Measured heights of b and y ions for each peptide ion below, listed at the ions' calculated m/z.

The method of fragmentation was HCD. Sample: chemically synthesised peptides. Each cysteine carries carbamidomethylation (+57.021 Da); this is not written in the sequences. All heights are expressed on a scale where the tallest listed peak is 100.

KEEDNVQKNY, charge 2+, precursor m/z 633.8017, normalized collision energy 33
182.081 32 y1
258.145 19 b2
296.124 81 y2
308.632 1 b5++
358.167 4 b6++
387.187 20 b3
424.219 88 y3
486.243 12 b8++
502.214 48 b4
543.265 100 b9++
552.278 65 y4
616.257 38 b5
651.346 7 y5
715.326 89 b6
765.389 13 y6
843.384 93 b7
880.416 9 y7
971.479 62 b8
1009.458 17 y8
1085.522 1 b9
1138.501 15 y9

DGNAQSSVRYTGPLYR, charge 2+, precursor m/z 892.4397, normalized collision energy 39
173.056 17 b2
175.119 100 y1
287.099 67 b3
338.182 15 y2
358.136 38 b4
548.319 15 y4
605.341 21 y5
706.388 15 y6
834.926 52 y15++
869.452 28 y7
1236.560 20 b12

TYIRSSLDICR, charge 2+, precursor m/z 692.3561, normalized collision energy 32
175.119 38 y1
265.118 28 b2
335.150 7 y2
378.202 3 b3
448.234 100 y3
468.743 3 b8++
503.759 3 y8++
534.303 12 b4
560.301 6 y9++
563.261 6 y4
605.300 1 b10++
621.336 2 b5
641.832 4 y10++
676.345 6 y5
708.367 3 b6
763.377 10 y6
821.452 5 b7
850.409 31 y7
936.479 96 b8
1049.563 14 b9
1119.594 2 y9
1209.593 6 b10

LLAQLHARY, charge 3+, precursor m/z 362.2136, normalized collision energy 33
182.081 4 y1
227.175 4 b2
273.643 35 y4++
330.185 13 y5++
338.182 11 y2
394.214 3 y6++
409.219 53 y3
429.733 20 y7++
486.275 3 y8++
546.278 100 y4
659.362 87 y5
787.421 28 y6
858.458 16 y7